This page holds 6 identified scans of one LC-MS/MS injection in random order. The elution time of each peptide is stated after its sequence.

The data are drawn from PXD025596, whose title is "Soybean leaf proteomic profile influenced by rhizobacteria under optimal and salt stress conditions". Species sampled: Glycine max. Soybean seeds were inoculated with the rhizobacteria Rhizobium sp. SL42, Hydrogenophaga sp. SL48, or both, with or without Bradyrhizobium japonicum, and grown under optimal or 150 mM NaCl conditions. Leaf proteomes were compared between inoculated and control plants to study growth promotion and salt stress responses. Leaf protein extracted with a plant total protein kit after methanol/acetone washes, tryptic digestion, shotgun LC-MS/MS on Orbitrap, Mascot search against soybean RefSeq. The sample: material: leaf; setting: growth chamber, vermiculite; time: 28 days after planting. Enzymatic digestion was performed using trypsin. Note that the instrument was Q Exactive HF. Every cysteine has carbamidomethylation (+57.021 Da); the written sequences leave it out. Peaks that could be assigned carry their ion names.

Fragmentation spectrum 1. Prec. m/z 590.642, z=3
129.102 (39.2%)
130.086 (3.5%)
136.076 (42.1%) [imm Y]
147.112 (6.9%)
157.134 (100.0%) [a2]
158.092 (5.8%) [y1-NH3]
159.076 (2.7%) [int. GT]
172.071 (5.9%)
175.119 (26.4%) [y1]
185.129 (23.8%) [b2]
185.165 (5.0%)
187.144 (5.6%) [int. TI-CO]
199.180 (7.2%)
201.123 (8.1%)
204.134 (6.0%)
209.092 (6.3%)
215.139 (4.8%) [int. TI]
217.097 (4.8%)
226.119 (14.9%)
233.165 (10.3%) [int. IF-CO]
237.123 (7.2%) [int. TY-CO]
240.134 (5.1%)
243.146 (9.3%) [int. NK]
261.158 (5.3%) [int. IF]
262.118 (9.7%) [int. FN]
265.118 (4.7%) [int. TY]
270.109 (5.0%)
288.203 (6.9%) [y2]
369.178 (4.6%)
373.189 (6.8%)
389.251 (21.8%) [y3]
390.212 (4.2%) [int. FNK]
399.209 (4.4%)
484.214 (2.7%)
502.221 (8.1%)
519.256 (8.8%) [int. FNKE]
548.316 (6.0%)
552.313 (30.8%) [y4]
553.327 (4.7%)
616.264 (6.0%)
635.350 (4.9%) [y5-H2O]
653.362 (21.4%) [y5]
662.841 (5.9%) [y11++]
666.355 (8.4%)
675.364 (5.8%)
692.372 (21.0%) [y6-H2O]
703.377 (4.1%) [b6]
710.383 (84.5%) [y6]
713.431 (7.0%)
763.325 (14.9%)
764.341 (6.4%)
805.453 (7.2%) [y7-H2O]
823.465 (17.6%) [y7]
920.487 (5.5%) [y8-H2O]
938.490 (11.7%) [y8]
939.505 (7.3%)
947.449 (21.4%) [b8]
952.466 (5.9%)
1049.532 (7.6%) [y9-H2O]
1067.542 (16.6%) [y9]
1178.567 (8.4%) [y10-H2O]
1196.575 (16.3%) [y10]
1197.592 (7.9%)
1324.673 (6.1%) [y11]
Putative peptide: AIFNKEEDIGTYTIR
Probability correct: 99%
Eluted at 89.7 min

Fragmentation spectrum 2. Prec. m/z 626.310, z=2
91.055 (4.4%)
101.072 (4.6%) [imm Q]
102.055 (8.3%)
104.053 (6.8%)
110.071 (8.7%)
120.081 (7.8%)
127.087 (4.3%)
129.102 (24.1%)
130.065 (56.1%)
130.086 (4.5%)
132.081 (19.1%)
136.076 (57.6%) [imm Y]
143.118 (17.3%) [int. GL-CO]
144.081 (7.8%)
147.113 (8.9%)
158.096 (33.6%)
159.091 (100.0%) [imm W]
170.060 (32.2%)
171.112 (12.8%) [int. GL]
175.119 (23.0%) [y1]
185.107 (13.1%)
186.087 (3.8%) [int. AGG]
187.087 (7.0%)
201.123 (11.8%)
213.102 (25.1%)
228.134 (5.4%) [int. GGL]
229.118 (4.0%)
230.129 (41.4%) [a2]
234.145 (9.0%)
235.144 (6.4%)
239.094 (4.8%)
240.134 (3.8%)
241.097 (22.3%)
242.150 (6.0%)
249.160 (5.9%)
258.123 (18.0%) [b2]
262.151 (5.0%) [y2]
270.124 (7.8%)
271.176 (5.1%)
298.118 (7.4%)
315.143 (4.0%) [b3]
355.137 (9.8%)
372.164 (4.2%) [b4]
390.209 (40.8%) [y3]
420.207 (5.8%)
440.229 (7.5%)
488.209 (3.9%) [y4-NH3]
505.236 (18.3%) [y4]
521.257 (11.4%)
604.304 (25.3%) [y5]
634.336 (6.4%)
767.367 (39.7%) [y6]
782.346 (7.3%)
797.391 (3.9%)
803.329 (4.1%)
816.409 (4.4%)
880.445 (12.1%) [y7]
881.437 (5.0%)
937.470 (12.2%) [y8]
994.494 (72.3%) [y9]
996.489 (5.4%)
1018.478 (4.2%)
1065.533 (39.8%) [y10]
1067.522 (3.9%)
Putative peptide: WAGGLYVDQSR
Probability correct: 99%
Looks chimeric with: MKEGQNDIYYITGESK, charge 3, m/z 625.96; its peaks: y1 147.113, y2 234.145, y4 420.207, y5 521.257, y6 634.336, b7 803.329
Eluted at 77.1 min

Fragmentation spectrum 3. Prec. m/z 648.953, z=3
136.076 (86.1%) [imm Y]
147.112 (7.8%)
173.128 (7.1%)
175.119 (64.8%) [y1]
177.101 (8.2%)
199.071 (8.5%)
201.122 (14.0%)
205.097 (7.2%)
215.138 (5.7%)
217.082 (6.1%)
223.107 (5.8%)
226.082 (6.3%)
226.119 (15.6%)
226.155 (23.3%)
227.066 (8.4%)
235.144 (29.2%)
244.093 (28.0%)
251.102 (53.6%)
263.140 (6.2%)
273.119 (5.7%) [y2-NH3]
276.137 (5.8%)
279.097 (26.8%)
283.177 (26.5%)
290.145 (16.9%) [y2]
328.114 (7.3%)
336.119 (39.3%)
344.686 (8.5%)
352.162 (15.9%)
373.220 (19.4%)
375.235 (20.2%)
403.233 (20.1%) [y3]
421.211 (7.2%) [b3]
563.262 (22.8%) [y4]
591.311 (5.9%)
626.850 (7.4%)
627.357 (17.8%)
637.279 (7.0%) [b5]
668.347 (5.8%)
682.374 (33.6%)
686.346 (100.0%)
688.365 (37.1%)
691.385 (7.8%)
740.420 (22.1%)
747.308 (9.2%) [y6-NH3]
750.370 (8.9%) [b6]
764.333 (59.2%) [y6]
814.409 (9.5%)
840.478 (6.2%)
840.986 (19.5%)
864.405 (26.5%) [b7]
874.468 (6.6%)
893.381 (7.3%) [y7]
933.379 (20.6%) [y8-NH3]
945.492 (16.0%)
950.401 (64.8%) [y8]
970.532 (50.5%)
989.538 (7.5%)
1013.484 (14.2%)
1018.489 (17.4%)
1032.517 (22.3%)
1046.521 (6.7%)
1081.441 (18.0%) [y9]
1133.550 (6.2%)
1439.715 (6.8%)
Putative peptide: YKESELNMGENSCIDR
Probability correct: 99%
Looks chimeric with: DQENKPSITVVQGPKPGKPTDLSR, charge 4, m/z 648.60; its peaks: b2 244.093, y3 375.235, y5 591.311, y6 688.365, y9 970.532, b9 1013.484
Eluted at 67.1 min

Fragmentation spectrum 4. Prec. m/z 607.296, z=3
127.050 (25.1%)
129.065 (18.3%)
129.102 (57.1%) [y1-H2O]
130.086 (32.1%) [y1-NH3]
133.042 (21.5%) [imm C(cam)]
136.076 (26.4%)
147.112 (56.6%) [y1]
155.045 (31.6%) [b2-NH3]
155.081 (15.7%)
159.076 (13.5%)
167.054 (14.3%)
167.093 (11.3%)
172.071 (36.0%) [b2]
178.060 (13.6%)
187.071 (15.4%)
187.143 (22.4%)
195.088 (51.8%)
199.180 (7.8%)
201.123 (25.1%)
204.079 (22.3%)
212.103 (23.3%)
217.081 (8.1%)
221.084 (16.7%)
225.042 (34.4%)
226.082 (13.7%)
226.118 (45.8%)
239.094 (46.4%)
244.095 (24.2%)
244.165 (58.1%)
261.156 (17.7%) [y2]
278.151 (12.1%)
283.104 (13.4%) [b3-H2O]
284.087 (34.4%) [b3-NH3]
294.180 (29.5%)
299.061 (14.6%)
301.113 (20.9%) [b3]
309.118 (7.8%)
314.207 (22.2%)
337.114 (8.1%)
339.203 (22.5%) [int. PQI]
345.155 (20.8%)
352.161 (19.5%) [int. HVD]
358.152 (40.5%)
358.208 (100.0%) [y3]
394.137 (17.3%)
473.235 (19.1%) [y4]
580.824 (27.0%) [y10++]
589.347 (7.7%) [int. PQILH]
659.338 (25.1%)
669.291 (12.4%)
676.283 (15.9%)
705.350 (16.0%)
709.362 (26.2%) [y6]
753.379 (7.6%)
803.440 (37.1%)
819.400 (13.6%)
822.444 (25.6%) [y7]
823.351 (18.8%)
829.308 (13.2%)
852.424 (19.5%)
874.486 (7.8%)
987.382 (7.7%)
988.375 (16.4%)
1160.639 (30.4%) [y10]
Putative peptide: GNEQCAPQILHVDPNK
Probability correct: 99%
Eluted at 70.2 min

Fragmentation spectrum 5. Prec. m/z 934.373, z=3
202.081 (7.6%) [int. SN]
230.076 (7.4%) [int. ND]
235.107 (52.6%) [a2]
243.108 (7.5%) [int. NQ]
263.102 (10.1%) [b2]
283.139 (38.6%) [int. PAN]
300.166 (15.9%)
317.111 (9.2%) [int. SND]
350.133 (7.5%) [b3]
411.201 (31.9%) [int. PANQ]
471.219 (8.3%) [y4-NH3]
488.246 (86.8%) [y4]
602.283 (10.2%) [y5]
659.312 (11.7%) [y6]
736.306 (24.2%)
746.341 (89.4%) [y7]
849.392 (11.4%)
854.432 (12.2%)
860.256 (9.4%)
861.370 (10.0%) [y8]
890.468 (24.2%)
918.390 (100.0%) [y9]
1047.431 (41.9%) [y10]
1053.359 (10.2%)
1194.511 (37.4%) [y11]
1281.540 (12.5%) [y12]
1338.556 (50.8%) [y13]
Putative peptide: DFSNDDNSSAPANQGSFEGDSGNPSER
Probability correct: 99%
Eluted at 63.1 min

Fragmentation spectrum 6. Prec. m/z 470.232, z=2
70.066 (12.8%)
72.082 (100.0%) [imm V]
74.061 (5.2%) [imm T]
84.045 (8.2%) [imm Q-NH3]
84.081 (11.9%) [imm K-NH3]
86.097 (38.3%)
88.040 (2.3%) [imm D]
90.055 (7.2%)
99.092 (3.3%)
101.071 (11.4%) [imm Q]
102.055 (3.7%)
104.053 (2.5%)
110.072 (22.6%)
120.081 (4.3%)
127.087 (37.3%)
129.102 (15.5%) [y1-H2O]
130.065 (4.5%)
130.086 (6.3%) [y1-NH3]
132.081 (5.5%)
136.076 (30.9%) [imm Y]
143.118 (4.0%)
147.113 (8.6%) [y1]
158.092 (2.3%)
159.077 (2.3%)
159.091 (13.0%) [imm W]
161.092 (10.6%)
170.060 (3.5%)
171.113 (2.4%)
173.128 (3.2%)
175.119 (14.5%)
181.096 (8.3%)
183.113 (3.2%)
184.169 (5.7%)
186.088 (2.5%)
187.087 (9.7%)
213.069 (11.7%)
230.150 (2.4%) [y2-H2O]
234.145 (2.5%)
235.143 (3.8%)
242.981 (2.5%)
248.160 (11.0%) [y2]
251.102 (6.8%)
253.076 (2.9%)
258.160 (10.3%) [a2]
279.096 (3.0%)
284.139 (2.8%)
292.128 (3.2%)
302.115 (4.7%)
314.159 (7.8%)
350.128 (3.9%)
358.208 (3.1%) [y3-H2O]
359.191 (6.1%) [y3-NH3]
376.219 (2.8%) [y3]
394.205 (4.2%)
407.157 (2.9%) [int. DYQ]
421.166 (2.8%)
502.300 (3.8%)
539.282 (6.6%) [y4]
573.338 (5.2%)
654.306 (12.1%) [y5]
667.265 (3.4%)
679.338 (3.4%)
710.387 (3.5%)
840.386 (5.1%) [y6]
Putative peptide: VWDYQTK
Probability correct: 99%
Eluted at 54.7 min